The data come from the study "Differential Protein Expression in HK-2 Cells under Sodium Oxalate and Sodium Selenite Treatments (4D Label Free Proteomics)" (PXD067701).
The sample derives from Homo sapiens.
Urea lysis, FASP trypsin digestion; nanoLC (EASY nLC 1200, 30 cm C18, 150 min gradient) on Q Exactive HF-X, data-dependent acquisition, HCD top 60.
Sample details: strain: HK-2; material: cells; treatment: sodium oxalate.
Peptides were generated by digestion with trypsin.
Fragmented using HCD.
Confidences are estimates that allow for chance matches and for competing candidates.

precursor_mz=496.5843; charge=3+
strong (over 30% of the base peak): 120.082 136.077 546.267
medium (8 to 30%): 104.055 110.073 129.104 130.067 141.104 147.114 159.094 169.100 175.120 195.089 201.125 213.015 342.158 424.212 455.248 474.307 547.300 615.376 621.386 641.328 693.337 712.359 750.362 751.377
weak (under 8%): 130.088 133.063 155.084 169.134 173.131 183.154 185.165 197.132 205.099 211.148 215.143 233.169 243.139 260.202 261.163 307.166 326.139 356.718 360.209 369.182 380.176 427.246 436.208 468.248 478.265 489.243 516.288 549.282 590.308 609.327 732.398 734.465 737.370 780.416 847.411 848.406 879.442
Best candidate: GHFLWPGFGENAR
Estimated probability: 99%
Mods: none | Matched intensity: 46% | Cleavages seen: 9 of 12 | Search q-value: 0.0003 | Protein match: Phosphoenolpyruvate carboxykinase [GTP], mitochondrial (PCK2, Q16822) | Organism: Homo sapiens | Measured neutral mass: 1486.731 Da | Specificity: one end was not made by the enzyme
Assignments:
Imm-H	110.073
Imm-F	120.082
internal-PG	155.084
Imm-W	159.094
y1	175.120
b2	195.089
internal-GF	205.099
internal-FL-CO	233.169
internal-FL	261.163
b3	342.158
y8++	424.212
a4	427.246
b4	455.248
y4	489.243
y5	546.267
b5	641.328
y6	693.337
y7	750.362
y8	847.411